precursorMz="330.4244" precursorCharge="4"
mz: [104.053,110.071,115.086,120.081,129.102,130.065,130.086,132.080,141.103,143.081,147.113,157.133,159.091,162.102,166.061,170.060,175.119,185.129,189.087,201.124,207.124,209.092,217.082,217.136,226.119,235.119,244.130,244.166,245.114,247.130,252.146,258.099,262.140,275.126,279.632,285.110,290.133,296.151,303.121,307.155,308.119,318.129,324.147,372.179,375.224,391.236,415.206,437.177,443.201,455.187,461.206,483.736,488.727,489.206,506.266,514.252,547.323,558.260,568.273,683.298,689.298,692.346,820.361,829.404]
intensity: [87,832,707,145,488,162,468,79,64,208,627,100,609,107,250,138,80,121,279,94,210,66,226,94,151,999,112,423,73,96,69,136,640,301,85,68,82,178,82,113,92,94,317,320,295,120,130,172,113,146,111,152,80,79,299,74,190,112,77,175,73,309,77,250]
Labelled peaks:
immonium M: 104.053
immonium H: 110.071
y1-H2O: 129.102
y1-NH3: 130.086
y1: 147.113
a2: 157.133
immonium W: 159.091
b2: 185.129
y2-H2O: 244.130
y2-NH3: 245.114
y2: 262.140
int. PHH: 372.179
y3: 375.224
y6++: 415.206
int. HWM: 455.187
int. HHW: 461.206
y7++: 483.736
y4: 506.266
int. PHHW: 558.260
int. HWML: 568.273
int. PHHWM: 689.298
y5: 692.346
y6: 829.404
Call: IAAPHHWMLDK
Conf.: 99%
Modified residues: none | Calculated mass: 1317.6652 Da | Error: +2.5 ppm | Intensity explained: 47% | Bonds covered: 8 of 10 | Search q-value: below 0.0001 | Source protein: Ribosomal protein RPS4 (RPS4, A0A125YYJ1) | Location: 61-71 | Precursor neutral mass: 1317.668 Da | Order not fixed by the main ion series: I1-A2, A3-P4

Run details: This sample is of Toxoplasma gondii ME49 origin. The sample was digested using trypsin. The data come from Orbitrap Eclipse.